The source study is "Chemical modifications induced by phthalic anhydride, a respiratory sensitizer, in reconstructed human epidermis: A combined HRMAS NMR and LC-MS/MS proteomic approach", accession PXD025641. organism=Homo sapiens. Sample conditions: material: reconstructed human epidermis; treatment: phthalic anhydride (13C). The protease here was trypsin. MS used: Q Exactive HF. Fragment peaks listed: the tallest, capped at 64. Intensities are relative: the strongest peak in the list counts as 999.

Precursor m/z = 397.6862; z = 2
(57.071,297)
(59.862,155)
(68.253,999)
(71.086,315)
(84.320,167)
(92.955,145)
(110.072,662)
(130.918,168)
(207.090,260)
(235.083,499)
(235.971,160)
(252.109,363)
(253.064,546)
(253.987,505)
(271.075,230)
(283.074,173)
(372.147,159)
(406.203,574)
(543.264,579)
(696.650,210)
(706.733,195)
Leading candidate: NHHGSSR
How sure: fairly confident
Elemental formula: C30H47N15O11
Precursor mass error: -0.1 ppm
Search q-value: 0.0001
Protein's organism: Homo sapiens
Assignments: Imm-H (110.072) | b(2)-17 (235.083) | b(2) (252.109) | b(3)-17 (372.147) | y(4) (406.203) | y(5) (543.264)